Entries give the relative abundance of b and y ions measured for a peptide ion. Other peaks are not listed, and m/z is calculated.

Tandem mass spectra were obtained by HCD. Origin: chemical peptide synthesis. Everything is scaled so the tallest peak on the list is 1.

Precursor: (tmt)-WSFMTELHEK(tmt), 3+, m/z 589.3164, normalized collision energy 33
{321.692, 1.00} (y(3)++) | {376.276, 0.44} (y(1))
{378.234, 0.33} (y(4)++) | {416.250, 0.05} (b(1))
{442.756, 0.04} (y(5)++) | {493.279, 0.06} (y(6)++)
{503.282, 0.06} (b(2)) | {505.318, 0.97} (y(2))
{558.800, 0.02} (y(7)++) | {631.315, 0.13} (b(8)++)
{632.334, 0.04} (y(8)++) | {642.377, 0.59} (y(3))
{650.350, 0.18} (b(3)) | {675.850, 0.05} (y(9)++)
{695.837, 0.08} (b(9)++) | {755.461, 0.08} (y(4))
{781.390, 0.17} (b(4)) | {882.438, 0.10} (b(5))
{884.504, 0.04} (y(5)) | {985.552, 0.03} (y(6))
{1011.481, 0.40} (b(6)) | {1124.565, 0.20} (b(7))

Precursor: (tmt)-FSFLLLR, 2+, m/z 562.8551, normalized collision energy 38
{175.119, 0.97} (y(1)) | {288.203, 0.06} (y(2))
{377.239, 0.17} (b(1)) | {401.287, 0.03} (y(3))
{464.271, 0.17} (b(2)) | {514.371, 0.06} (y(4))
{611.339, 0.66} (b(3)) | {661.440, 0.06} (y(5))
{724.423, 1.00} (b(4)) | {748.472, 0.26} (y(6))
{837.507, 0.60} (b(5)) | {950.591, 0.14} (b(6))

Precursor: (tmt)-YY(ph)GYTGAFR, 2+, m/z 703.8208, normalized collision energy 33
{175.119, 1.00} (y(1)) | {322.187, 0.23} (y(2))
{393.224, 0.38} (y(3)) | {450.246, 0.33} (y(4))
{507.708, 0.08} (y(8)++) | {551.294, 0.16} (y(5))
{636.263, 0.14} (b(2)) | {693.285, 0.15} (b(3))
{714.357, 0.07} (y(6)) | {771.378, 0.19} (y(7))
{856.348, 0.23} (b(4)) | {957.396, 0.09} (b(5))
{1014.408, 0.40} (y(8)) | {1085.454, 0.52} (b(7))
{1232.523, 0.33} (b(8))

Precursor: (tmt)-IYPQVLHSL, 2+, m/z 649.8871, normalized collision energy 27
{110.071, 0.38} (Imm-H) | {219.134, 0.02} (y(2))
{343.254, 0.06} (b(1)) | {356.193, 0.54} (y(3))
{469.277, 0.11} (y(4)) | {506.318, 0.11} (b(2))
{540.824, 1.00} (b(7)++) | {568.345, 0.02} (y(5))
{584.340, 0.71} (b(8)++) | {731.429, 0.09} (b(4))
{793.457, 0.02} (y(7)) | {830.497, 0.22} (b(5))
{943.581, 0.47} (b(6)) | {956.520, 0.02} (y(8))

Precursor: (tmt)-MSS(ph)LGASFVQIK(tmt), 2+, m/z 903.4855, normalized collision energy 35
{361.211, 0.58} (b(1)) | {376.276, 1.00} (y(1))
{448.243, 0.27} (b(2)) | {489.360, 0.43} (y(2))
{617.418, 0.47} (y(3)) | {716.487, 0.22} (y(4))
{785.347, 0.05} (b(5)) | {856.384, 0.04} (b(6))
{950.587, 0.19} (y(6)) | {1021.624, 0.09} (y(7))
{1078.646, 0.19} (y(8)) | {1191.730, 0.11} (y(9))
{1430.695, 0.02} (b(11))

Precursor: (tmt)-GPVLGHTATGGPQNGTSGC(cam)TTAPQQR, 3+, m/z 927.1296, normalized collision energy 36
{175.119, 0.16} (y(1)) | {287.192, 0.10} (b(1))
{303.178, 0.08} (y(2)) | {395.742, 0.42} (b(6)++)
{446.266, 0.46} (b(7)++) | {481.785, 0.19} (b(8)++)
{483.313, 0.23} (b(3)) | {528.289, 0.93} (y(4))
{532.309, 0.17} (b(9)++) | {560.819, 0.15} (b(10)++)
{589.330, 0.45} (b(11)++) | {596.397, 0.37} (b(4))
{599.326, 0.34} (y(5)) | {637.856, 0.09} (b(12)++)
{653.418, 1.00} (b(5)) | {700.374, 0.28} (y(6))
{701.886, 0.22} (b(13)++) | {758.907, 0.15} (b(14)++)
{787.418, 0.11} (b(15)++) | {790.477, 0.52} (b(6))
{801.421, 0.29} (y(7)) | {801.868, 0.09} (y(15)++)
{837.942, 0.04} (b(16)++) | {891.525, 0.36} (b(7))
{909.413, 0.04} (y(18)++) | {961.452, 0.16} (y(8))
{962.562, 0.25} (b(8)) | {1018.473, 0.59} (y(9))
{1063.610, 0.19} (b(9)) | {1105.505, 0.76} (y(10))
{1120.631, 0.21} (b(10)) | {1177.653, 0.44} (b(11))
{1206.553, 0.34} (y(11)) | {1263.575, 0.84} (y(12))
{1377.618, 0.66} (y(13)) | {1402.764, 0.06} (b(13))
{1505.676, 0.12} (y(14)) | {1602.729, 0.24} (y(15))
{1659.750, 0.13} (y(16)) | {1716.772, 0.22} (y(17))
{1817.819, 0.11} (y(18))